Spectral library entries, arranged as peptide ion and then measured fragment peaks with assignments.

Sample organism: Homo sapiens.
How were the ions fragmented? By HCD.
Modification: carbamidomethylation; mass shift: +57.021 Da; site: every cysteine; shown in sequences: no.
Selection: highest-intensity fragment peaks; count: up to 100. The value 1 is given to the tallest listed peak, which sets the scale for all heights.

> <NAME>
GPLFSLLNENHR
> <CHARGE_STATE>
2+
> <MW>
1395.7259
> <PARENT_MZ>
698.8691
# Ion m/z, rel. int., assignment
101.071, 0.038, 
110.072, 0.062, imm(H)
117.102, 0.019, 
120.081, 0.133, imm(F)
127.087, 0.371, a2
129.102, 0.045, 
136.076, 0.036, 
143.118, 0.146, 
147.113, 0.036, 
155.081, 0.992, b2
157.134, 0.122, 
158.092, 0.034, y1-NH3
159.092, 0.031, 
171.113, 0.151, 
175.119, 0.271, y1
183.149, 0.145, internal-PL-CO
185.128, 0.052, 
185.165, 0.085, 
197.129, 0.073, 
199.181, 0.019, 
211.143, 0.092, internal-PL
213.160, 0.145, 
240.171, 0.238, a3
242.150, 0.028, 
250.155, 0.085, b3-H2O
268.165, 0.601, b3
276.166, 0.363, 
296.160, 0.078, 
302.150, 0.035, 
312.178, 0.090, y2
312.228, 0.031, 
320.160, 0.047, 
324.145, 0.029, 
327.202, 0.056, 
330.181, 0.058, internal-LFS-H2O
337.188, 0.061, 
341.217, 0.035, internal-LLN
348.191, 0.019, internal-LFS
355.198, 0.035, 
358.213, 0.029, internal-PLF
370.212, 0.094, 
387.239, 0.199, a4
405.251, 0.037, 
415.232, 0.073, b4
426.220, 0.136, y3
429.251, 0.031, 
433.244, 0.060, 
448.239, 0.039, y7++
450.273, 0.030, 
454.303, 0.019, 
462.245, 0.034, 
474.273, 0.037, a5
484.256, 0.038, b5-H2O
491.757, 0.048, y8++
502.268, 0.042, b5
505.797, 0.045, 
555.263, 0.123, y4
556.278, 0.038, 
565.294, 0.138, y9++
587.355, 0.054, a6
597.341, 0.058, b6-H2O
615.346, 0.035, b6
621.831, 0.030, y10++
646.342, 0.049, 
652.280, 0.019, y5-NH3
653.371, 0.029, 
669.305, 0.471, y5
670.294, 0.086, 
681.352, 0.040, 
689.351, 0.040, 
689.860, 0.115, precursor-H2O++
690.358, 0.135, precursor-NH3++
782.390, 0.604, y6
800.439, 0.044, 
819.930, 0.088, 
878.448, 0.034, y7-NH3
895.474, 0.405, y7
904.992, 0.105, 
922.477, 0.099, 
923.481, 0.163, 
964.488, 0.051, y8-H2O
965.480, 0.109, y8-NH3
982.505, 1.000, y8
996.524, 0.133, 
1010.572, 0.095, 
1067.554, 0.039, b10-H2O
1083.523, 0.058, 
1102.544, 0.027, 
1111.560, 0.042, y9-H2O
1112.541, 0.053, y9-NH3
1119.564, 0.132, 
1120.562, 0.149, 
1125.596, 0.031, 
1126.606, 0.054, 
1128.611, 0.032, 
1129.576, 0.643, y9
1182.582, 0.029, 
1183.580, 0.036, 
1225.648, 0.033, 
1242.658, 0.175, y10
P(correct): 99%

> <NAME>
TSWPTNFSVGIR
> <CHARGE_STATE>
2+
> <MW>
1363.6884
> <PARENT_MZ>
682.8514
# Ion m/z, rel. int., assignment
104.053, 0.033, 
116.071, 0.010, 
120.081, 0.050, imm(F)
129.102, 0.025, 
130.065, 0.028, 
132.081, 0.041, 
143.081, 0.042, 
149.074, 0.012, 
159.092, 1.000, imm(W)
161.092, 0.034, a2
170.060, 0.059, 
171.113, 0.041, internal-GI
173.128, 0.032, 
175.119, 0.062, y1
187.086, 0.064, 
189.087, 0.034, b2
199.108, 0.050, internal-PT
201.123, 0.078, 
207.043, 0.090, 
207.067, 0.055, 
229.118, 0.017, 
256.108, 0.032, 
260.105, 0.074, 
277.118, 0.011, 
313.151, 0.012, internal-PTN
345.223, 0.057, y3
357.155, 0.103, b3-H2O
444.291, 0.011, y4
495.772, 0.091, y9++
531.325, 0.077, y5
584.301, 0.031, 
588.806, 0.015, y10++
678.395, 0.076, y6
716.314, 0.029, 
792.434, 0.122, y7
893.483, 0.142, y8
903.461, 0.033, 
946.516, 0.010, 
972.515, 0.032, y9-H2O
973.513, 0.051, y9-NH3
990.535, 0.907, y9
992.495, 0.060, 
993.485, 0.013, 
1176.623, 0.018, y10
1177.602, 0.013, 
P(correct): 99%

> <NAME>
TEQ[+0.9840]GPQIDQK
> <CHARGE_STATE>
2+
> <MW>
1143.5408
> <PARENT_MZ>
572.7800
# Ion m/z, rel. int., assignment
84.045, 0.159, imm(E-H2O)
84.081, 0.283, imm(K-NH3)
86.097, 0.302, imm(L/I)
101.071, 0.161, imm(Q)
102.055, 0.139, imm(E)
110.072, 0.121, 
112.087, 0.046, 
120.081, 0.122, 
127.087, 0.116, internal-GP-CO
129.102, 0.508, y1-H2O
130.087, 0.121, y1-NH3
136.076, 0.049, 
140.070, 0.066, 
147.113, 0.324, y1
155.081, 0.099, internal-GP
159.076, 0.053, internal-Q[+0.9840]G-CO
168.065, 0.088, 
173.128, 0.086, 
175.119, 0.138, 
185.092, 0.202, 
187.071, 0.084, internal-Q[+0.9840]G
199.107, 0.059, 
201.123, 0.065, 
203.102, 0.974, a2
212.102, 0.050, 
213.087, 0.140, b2-H2O
214.154, 0.055, 
226.119, 0.054, internal-PQ
227.102, 0.457, 
228.135, 0.097, 
231.097, 1.000, b2
234.108, 0.050, 
240.134, 0.047, 
244.092, 0.056, internal-DQ
254.149, 0.050, 
257.160, 0.062, y2-H2O
258.144, 0.118, y2-NH3
267.116, 0.058, 
272.170, 0.066, 
275.171, 0.180, y2
283.139, 0.073, internal-GPQ
288.203, 0.089, 
313.150, 0.046, 
329.181, 0.068, 
340.187, 0.357, 
343.207, 0.054, 
345.223, 0.069, 
347.191, 0.148, 
360.140, 0.140, b3
364.700, 0.074, y6++
390.198, 0.271, y3
394.170, 0.093, 
412.183, 0.047, internal-Q[+0.9840]GPQ
448.726, 0.048, y8-H2O++
454.230, 0.228, internal-PQID
457.734, 0.080, y8++
458.233, 0.082, y8++ M+1
503.283, 0.150, y4
504.278, 0.049, 
511.245, 0.053, 
533.271, 0.081, 
534.265, 0.052, 
544.944, 0.058, 
545.759, 0.054, 
554.267, 0.059, 
554.765, 0.101, 
555.274, 0.104, 
556.257, 0.072, 
562.785, 0.046, 
563.281, 0.250, 
563.777, 0.368, precursor-H2O++
608.801, 0.091, 
614.314, 0.050, y5-NH3
649.645, 0.049, 
686.653, 0.065, 
710.839, 0.056, 
723.848, 0.067, 
724.363, 0.099, 
728.393, 0.262, y6
729.387, 0.113, 
730.677, 0.152, 
731.003, 0.048, 
759.366, 0.047, 
760.371, 0.072, 
785.414, 0.500, y7
787.401, 0.072, 
830.397, 0.053, 
831.416, 0.090, 
869.414, 0.113, 
870.404, 0.058, 
896.449, 0.183, y8-H2O
897.440, 0.120, 
898.431, 0.049, 
901.432, 0.052, 
902.440, 0.067, 
914.457, 0.703, y8
916.449, 0.061, 
960.415, 0.052, 
989.497, 0.084, 
1047.445, 0.048, 
P(correct): 99%

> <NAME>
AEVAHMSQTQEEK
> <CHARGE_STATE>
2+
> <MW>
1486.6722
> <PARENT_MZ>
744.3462
# Ion m/z, rel. int., assignment
110.072, 0.212, imm(H)
129.066, 0.069, 
129.103, 0.201, y1-H2O
147.113, 0.084, y1
149.045, 0.067, 
173.092, 0.095, a2
184.829, 0.069, 
190.032, 0.071, 
201.087, 0.642, b2
209.104, 0.150, internal-AH
212.833, 0.080, 
213.053, 0.073, 
258.145, 0.210, y2-H2O
272.901, 0.098, 
276.157, 0.133, y2
299.063, 0.569, 
300.156, 0.563, b3
301.062, 0.194, 
355.072, 0.111, 
359.029, 0.152, 
387.190, 0.127, y3-H2O
405.200, 0.133, y3
480.257, 0.141, a5
508.254, 0.397, b5
533.257, 0.151, y4
559.254, 1.000, y9++
594.773, 0.436, y10++
611.296, 0.167, a6
634.307, 0.155, y5
639.291, 0.478, b6
644.304, 0.411, y11++
735.336, 0.119, precursor-H2O++
735.835, 0.179, precursor-NH3++
849.400, 0.762, y7
927.430, 0.106, 
980.444, 0.896, y8
1100.487, 0.122, y9-NH3
1117.499, 0.466, y9
1152.364, 0.123, 
1188.526, 0.359, y10
1212.540, 0.191, b11
P(correct): 99%

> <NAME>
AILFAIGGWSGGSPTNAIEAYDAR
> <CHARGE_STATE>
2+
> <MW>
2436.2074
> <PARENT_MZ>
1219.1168
# Ion m/z, rel. int., assignment
120.081, 0.070, imm(F)
157.134, 0.151, a2
159.092, 0.051, imm(W)
175.120, 0.157, y1
185.129, 0.349, b2
211.145, 0.042, 
219.113, 0.091, internal-FA
227.176, 0.031, internal-IL
233.165, 0.104, internal-LF-CO
242.151, 0.044, internal-AIG
246.157, 0.930, y2
253.192, 0.107, 
256.167, 0.125, 
261.161, 0.179, internal-LF
287.176, 0.067, 
290.151, 0.116, 
298.214, 0.518, b3
299.173, 0.044, internal-NAI
301.130, 0.035, internal-GGW
324.229, 0.080, 
332.198, 0.426, internal-LFA
341.255, 0.040, 
355.234, 0.042, 
358.214, 0.085, 
361.184, 0.354, y3
366.276, 0.042, 
369.251, 0.257, 
372.168, 0.053, 
374.246, 0.050, internal-ILF
375.241, 0.165, 
389.219, 0.043, internal-FAIG
400.261, 0.110, 
403.235, 0.767, 
417.288, 0.174, a4
426.273, 0.053, 
445.282, 0.407, b4
457.266, 0.036, 
460.256, 0.089, 
471.298, 0.224, 
473.275, 0.066, 
482.336, 0.086, 
483.286, 0.034, 
485.252, 0.063, 
488.325, 0.416, a5
502.307, 0.049, 
513.346, 0.074, 
516.320, 1.000, b5
517.330, 0.247, 
524.248, 0.292, y4
528.321, 0.080, 
539.356, 0.037, 
545.349, 0.069, 
558.368, 0.060, 
559.318, 0.043, 
573.343, 0.227, 
584.383, 0.105, 
586.342, 0.045, 
595.286, 0.527, y5
598.339, 0.049, 
601.410, 0.109, a6
604.325, 0.042, 
629.404, 0.208, b6
630.358, 0.167, 
632.317, 0.060, 
641.404, 0.036, 
657.381, 0.071, 
669.375, 0.036, 
686.430, 0.063, b7
698.435, 0.041, 
703.354, 0.055, 
706.315, 0.046, y6-H2O
717.408, 0.039, 
724.328, 0.634, y6
743.448, 0.143, b8
745.402, 0.051, 
788.450, 0.040, 
816.444, 0.168, 
837.412, 0.241, y7
901.536, 0.042, a9
903.479, 0.046, 
908.450, 0.173, y8
911.523, 0.033, b9-H2O
929.530, 0.116, b9
1016.557, 0.083, b10
1022.493, 0.132, y9
1123.540, 0.037, y10
1203.571, 0.037, y11-NH3
1307.627, 0.182, y12
1364.652, 0.221, y13
1421.671, 0.544, y14
1490.684, 0.039, y15-H2O
1491.684, 0.040, y15-NH3
1508.703, 0.694, y15
1694.784, 0.143, y16
1751.807, 0.214, y17
1790.818, 0.039, y18-H2O
1791.801, 0.053, y18-NH3
1808.828, 0.508, y18
1921.918, 0.102, y19
1992.963, 0.052, y20
P(correct): 99%